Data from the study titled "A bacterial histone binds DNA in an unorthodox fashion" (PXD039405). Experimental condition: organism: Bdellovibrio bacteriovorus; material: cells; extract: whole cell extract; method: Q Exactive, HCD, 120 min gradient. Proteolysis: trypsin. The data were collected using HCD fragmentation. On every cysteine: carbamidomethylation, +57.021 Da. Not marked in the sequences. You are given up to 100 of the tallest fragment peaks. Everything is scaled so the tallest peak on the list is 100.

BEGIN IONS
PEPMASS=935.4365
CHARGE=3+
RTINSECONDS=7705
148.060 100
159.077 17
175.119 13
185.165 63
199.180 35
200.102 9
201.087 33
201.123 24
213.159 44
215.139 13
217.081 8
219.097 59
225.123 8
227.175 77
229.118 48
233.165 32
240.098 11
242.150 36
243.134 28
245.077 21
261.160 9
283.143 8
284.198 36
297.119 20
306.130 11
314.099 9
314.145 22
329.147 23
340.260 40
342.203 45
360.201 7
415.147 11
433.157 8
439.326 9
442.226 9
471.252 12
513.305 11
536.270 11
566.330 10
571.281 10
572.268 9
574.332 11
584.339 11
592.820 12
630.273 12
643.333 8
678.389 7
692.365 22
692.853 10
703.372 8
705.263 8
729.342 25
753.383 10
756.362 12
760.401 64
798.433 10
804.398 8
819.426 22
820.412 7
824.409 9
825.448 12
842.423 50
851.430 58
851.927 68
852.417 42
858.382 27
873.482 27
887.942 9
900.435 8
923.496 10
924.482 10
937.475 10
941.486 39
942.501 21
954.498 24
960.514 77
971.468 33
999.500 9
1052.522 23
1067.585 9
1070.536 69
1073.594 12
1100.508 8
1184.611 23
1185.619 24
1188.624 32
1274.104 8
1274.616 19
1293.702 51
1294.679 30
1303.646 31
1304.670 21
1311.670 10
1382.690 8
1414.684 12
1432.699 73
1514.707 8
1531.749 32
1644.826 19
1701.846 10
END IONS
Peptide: LVAAGTAEEVEIQAELEQGQSTDESAE
ID confidence: 0.90
Mods: none
Formula: C115H186N30O51
Theoretical neutral mass: 2803.2883 Da
Bond coverage: 11 of 26
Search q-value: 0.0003
Protein: Small ribosomal subunit protein uS2 (rpsB, Q6MGY6)
Position in protein: 287-313
Protein's organism: Bdellovibrio bacteriovorus
Precursor neutral mass: 2803.288 Da
Residues the ladder does not order: L1-V2, A4-T6, I12-Q13, A14-E24
Fragment ions: y1 at 148.060; a2 at 185.165; internal AAG at 200.102; y2-H2O at 201.087; b2 at 213.159; y2 at 219.097; internal VAA at 242.150; b3 at 284.198; y3 at 306.130; internal QGQ at 314.145; internal QAE at 329.147; internal VEI at 342.203; internal STDE at 433.157; internal EIQA at 442.226; b6 at 513.305; b7-H2O at 566.330; b7 at 584.339; b9-H2O at 824.409; b9 at 842.423; b10-H2O at 923.496; b10 at 941.486; b11-H2O at 1052.522; b11 at 1070.536; b13 at 1311.670